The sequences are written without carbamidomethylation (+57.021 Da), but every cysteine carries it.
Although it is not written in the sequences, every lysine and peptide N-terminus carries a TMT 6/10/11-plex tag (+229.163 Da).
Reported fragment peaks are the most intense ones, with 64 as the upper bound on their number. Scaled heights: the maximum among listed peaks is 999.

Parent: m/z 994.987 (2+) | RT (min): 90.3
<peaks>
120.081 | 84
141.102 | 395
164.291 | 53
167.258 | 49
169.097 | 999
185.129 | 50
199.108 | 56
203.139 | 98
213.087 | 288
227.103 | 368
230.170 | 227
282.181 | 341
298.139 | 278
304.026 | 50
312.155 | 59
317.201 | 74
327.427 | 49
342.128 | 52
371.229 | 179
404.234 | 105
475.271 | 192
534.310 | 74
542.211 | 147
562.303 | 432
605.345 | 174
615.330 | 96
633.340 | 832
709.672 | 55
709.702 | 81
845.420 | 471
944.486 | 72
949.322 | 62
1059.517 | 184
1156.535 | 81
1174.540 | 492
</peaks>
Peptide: SSASAPDVDDPEAFPALA
Probability correct: 0.99
Modified residues: only the fixed ones
Molecular formula: C84[13C]4H134N19[15N]O32
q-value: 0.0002
Source protein: SERPINE1 mRNA-binding protein 1 (Serbp1, Q9CY58)
Residues: 390-407
Species: Mus musculus
Observed mass: 1987.959 Da
Ions assigned:
120.081  Imm-F
141.102  int(AP-CO)
169.097  int(AP)
185.129  y2-H2O+
199.108  int(PE-CO)
203.139  y2+
213.087  int(PD)
227.103  int(PE)
230.170  cleaved tag
282.181  int(PAL)
298.139  int(PEA)
312.155  int(PDV)
317.201  b1+
342.128  int(DPE)
371.229  y4+
404.234  b2+
475.271  b3+
534.310  a4+
542.211  int(PDVDD)
562.303  b4+
605.345  a5+
615.330  b5-H2O+
633.340  b5+
845.420  b7+
944.486  b8+
1059.517  b9+
1156.535  b10-H2O+
1174.540  b10+

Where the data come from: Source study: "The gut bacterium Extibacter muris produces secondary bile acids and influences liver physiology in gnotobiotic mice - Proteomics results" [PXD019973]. Sample source (organism): Mus musculus. Mice were colonized from birth with the minimal microbiota Oligo-MM with or without Extibacter muris and fed a low-fat or high-fat diet for eight weeks. Liver proteomes were measured by TMT-labelled untargeted proteomics to assess the effect of E. muris colonization. Experimental condition: material: liver. Digestion: trypsin. Instrument used: Q Exactive HF.